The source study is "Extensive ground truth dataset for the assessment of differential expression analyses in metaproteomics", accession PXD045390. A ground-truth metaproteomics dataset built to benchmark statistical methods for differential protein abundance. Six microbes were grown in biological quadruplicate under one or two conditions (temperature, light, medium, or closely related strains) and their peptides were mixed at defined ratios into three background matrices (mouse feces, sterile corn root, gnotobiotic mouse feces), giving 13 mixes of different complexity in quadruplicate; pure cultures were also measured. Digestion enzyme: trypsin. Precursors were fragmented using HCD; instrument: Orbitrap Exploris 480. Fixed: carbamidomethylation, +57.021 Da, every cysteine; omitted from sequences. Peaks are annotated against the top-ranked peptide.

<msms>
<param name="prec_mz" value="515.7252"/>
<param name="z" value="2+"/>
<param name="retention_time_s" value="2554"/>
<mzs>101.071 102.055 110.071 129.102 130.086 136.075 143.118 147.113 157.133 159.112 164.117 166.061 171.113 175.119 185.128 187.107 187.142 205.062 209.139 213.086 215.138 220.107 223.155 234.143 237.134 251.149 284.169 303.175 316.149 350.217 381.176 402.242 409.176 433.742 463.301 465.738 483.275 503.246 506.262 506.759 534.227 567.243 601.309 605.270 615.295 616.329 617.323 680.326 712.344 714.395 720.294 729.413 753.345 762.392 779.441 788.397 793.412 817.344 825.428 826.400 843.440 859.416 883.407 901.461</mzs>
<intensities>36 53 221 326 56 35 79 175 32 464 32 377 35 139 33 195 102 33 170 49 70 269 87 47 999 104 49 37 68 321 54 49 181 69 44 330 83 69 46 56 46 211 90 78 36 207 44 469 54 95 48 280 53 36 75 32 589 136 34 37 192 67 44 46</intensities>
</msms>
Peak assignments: 175.119: y1; 303.175: y2; 402.242: y3; 712.344: y5; 826.400: y6; 883.407: y7; 205.062: b2; 762.392: y6-CH4SO; 101.071: immonium Q; 136.075: immonium Y
Suggested sequence: M[Oxidation]GNYM[Oxidation]VQR
ID confidence: 90%
Competing matches: none
Error: -1.3 ppm
Matched intensity: 6%
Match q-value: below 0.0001
Measured neutral mass: 1029.436 Da
Stretches of unproven order: Y4-M5